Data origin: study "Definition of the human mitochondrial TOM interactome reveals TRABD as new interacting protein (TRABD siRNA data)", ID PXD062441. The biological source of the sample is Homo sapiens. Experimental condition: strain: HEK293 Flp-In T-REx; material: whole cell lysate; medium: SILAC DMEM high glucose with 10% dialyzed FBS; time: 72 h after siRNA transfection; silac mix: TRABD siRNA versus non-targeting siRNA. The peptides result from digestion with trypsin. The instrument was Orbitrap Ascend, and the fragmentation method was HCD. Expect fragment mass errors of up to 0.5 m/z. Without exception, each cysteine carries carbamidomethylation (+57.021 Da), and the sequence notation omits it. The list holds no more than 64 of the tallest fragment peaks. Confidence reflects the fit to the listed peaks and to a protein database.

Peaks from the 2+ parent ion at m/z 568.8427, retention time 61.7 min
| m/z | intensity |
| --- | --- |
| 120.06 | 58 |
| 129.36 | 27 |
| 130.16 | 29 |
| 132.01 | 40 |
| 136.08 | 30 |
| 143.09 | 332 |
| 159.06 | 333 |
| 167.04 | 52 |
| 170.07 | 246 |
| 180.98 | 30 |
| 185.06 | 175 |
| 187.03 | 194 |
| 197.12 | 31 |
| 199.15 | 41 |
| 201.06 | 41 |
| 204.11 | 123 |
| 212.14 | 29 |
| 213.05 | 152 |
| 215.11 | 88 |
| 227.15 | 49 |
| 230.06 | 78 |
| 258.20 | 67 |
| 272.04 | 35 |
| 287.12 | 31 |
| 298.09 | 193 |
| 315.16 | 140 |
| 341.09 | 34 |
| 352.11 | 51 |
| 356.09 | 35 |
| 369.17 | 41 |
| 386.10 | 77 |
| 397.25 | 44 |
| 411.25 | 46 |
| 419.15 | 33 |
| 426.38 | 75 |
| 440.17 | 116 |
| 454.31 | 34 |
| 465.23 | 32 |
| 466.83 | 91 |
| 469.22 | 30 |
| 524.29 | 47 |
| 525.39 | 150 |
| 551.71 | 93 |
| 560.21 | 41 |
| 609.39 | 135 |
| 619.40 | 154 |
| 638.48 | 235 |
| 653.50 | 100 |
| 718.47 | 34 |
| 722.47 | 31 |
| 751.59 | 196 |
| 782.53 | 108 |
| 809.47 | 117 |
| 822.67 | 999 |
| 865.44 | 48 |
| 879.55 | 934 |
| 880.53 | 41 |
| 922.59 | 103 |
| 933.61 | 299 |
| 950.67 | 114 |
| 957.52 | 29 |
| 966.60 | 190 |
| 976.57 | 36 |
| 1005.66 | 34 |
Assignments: y1 (185.06), y3 (426.38), y4 (525.39), y5 (638.48), y6 (751.59), y7 (822.67), y8 (950.67), b2 (315.16), b3 (386.10), y8-NH3 (933.61), b2-NH3 (298.09), b3-NH3 (369.17), a2 (287.12)
Leading candidate: WQALLVQIR(+10)
Estimated confidence: confident, 99%
Calculated mass: 1135.6741 Da; Precursor error: -2.9 ppm; Intensity explained: 36%; Bonds covered: 7 of 8; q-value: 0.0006; Protein match: Cytoplasmic dynein 1 heavy chain 1 (DYNC1H1, Q14204); Location: 1079-1087; Measured neutral mass: 1135.671 Da; Order taken from the database: Q7-I8